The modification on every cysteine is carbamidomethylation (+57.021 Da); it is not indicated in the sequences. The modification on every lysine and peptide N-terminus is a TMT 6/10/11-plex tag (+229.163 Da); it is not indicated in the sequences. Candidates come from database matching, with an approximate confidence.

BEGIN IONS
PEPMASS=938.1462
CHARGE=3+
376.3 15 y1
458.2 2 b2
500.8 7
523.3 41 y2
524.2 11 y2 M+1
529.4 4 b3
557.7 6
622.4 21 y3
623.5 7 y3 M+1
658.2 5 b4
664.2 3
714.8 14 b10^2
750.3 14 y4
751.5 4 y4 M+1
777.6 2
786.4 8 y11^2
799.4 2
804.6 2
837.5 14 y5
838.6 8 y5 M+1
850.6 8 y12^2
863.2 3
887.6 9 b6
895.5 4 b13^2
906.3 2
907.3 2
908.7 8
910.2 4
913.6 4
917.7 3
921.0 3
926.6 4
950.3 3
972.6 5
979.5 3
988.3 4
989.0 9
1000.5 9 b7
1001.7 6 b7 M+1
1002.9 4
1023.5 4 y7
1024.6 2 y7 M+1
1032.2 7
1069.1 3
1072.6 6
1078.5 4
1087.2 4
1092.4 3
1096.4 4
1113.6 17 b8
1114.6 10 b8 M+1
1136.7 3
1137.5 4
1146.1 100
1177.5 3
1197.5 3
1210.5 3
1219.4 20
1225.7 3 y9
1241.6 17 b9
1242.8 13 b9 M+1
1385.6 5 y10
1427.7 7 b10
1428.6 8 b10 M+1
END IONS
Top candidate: EVAETQLLQWCDSDASQVFK (prob. 99%)
Modified residues: only the fixed ones
Monoisotopic mass: 2811.4155 Da
Precursor error: +0.5 ppm
Bond coverage: 15 of 19
Order not fixed by the main ion series: E1-V2, T5-Q6, D12-S13, D14-A15

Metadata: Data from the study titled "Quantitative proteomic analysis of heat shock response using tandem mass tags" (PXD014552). The biological source of the sample is Saccharomyces cerevisiae. Sample details: run type: fraction series; method: TMT 2-plex, multinotch SPS-MS3, Orbitrap Fusion; fraction: super-fraction 1. Expect fragment mass errors of up to 0.5 m/z.